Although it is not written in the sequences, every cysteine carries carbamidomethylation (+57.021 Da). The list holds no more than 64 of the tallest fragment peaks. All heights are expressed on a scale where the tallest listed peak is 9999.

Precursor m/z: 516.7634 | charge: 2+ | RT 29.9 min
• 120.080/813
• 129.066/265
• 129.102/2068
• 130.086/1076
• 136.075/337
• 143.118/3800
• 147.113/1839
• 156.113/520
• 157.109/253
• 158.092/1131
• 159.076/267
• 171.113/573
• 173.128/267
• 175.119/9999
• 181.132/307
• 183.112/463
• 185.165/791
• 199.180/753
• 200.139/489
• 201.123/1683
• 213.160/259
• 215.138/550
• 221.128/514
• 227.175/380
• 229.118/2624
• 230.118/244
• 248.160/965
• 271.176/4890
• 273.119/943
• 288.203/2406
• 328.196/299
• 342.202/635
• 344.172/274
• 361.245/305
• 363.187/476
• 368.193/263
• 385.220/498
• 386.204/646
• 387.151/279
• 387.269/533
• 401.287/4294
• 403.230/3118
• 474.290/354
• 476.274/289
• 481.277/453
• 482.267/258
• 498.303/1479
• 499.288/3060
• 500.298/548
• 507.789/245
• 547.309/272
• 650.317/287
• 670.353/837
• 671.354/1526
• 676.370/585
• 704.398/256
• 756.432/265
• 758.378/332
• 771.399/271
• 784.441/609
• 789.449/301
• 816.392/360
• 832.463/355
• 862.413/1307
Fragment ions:
147.113	y1
363.187	y3
476.274	y4
547.309	y5
862.413	y8
171.113	b2
670.353	b7
771.399	b8
129.102	y1-H2O
130.086	y1-NH3
143.118	a2
Peptide: AVDAEALTDK [0.99]
Chemical formula: C43H73N11O18
Precursor mass error: -1.2 ppm
Explained intensity: 19%
Bond coverage: 6 of 9
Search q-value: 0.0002
Observed mass: 1031.512 Da
Order taken from the database: A1-V2, D3-E5

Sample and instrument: Sample details: organism: Metallosphaera javensis; material: whole cells; treatment: none (host monoculture). The digest was prepared with trypsin. Setup: Orbitrap Exploris 480, HCD.